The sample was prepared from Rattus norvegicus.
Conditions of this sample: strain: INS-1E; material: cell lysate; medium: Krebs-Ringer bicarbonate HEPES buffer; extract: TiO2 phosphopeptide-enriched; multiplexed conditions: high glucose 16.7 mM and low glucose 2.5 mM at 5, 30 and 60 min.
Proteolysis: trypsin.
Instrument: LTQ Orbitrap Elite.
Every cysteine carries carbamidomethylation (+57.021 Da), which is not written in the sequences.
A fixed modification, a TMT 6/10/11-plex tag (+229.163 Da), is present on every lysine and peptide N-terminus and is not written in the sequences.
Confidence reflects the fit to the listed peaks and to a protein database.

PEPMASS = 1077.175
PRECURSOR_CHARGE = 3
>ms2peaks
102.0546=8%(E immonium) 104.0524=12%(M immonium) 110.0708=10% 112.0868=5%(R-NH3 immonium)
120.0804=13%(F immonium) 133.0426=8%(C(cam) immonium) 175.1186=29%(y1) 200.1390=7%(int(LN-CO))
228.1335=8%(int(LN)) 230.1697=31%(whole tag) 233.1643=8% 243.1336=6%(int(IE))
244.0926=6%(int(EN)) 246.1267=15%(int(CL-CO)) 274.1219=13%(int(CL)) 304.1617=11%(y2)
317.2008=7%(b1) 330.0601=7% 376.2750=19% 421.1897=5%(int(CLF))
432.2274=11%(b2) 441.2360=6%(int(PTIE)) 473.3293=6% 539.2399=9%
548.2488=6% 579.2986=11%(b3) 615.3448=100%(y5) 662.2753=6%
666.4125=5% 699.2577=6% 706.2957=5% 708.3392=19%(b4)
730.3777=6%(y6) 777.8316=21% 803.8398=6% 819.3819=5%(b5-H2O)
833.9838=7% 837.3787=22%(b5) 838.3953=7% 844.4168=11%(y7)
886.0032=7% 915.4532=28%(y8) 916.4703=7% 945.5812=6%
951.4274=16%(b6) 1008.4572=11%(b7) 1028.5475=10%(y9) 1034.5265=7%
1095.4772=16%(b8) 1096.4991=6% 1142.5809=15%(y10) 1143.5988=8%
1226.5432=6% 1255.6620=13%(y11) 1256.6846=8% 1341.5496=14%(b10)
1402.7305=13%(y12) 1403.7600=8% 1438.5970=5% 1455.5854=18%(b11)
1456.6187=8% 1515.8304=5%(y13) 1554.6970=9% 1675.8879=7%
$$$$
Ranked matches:
* SDFEENGSMDNVCLFLNLANDPTIER: confident
PTMs: only the fixed ones; Chemical formula: C134[13C]4H214N35[15N]O49S2; Calculated mass: 3228.4906 Da; Cleavages seen: 21 of 25; Source protein: V-type proton ATPase subunit B, brain isoform (Atp6v1b2, P62815); Protein positions: 246-271